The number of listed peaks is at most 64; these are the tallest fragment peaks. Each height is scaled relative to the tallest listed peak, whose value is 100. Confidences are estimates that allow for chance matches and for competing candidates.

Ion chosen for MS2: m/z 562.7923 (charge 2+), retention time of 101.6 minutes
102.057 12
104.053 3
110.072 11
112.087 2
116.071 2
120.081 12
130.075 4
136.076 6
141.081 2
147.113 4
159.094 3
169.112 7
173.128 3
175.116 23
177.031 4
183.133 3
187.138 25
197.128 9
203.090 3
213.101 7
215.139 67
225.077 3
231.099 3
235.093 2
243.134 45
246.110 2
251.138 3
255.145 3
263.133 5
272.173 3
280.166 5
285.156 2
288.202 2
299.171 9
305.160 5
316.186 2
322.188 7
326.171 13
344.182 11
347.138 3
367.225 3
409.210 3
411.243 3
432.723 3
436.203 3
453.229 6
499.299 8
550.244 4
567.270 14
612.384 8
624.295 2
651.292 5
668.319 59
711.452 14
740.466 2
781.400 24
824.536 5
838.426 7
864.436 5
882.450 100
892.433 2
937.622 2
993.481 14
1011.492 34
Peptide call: IETITNMFR
Est. probability: 99%
Also possible: none in contention
Modified residues: none; Molecular formula: C49H81N13O15S; Monoisotopic mass: 1123.5696 Da; Precursor error: +0.4 ppm; From protein: Caspase-6 (CASP6, A0A1D5PPP7); Protein positions: 148-156; Species: Gallus gallus
What each peak is: Imm-M = 104.05; Imm-R-NH3 = 112.09; Imm-F = 120.08; a2+ = 215.14; int. ET = 231.10; b2+ = 243.13; y2-NH3+ = 305.16; a3+ = 316.19; y2+ = 322.19; b3-H2O+ = 326.17; b3+ = 344.18; int. TNM = 347.14; y7-H2O++ = 432.72; y3-NH3+ = 436.20; y3+ = 453.23; y4-NH3+ = 550.24; y4+ = 567.27; y5-NH3+ = 651.29; y5+ = 668.32; y6+ = 781.40; y7-H2O+ = 864.44; y7+ = 882.45; y8-H2O+ = 993.48; y8+ = 1011.49

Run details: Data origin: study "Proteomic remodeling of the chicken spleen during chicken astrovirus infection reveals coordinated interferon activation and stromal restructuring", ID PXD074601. The sample derives from Gallus gallus. Sample details: strain: specific-pathogen-free White Leghorn; material: spleen; time: 4 days post-infection. Protein cleavage by trypsin. Data were collected on Q Exactive.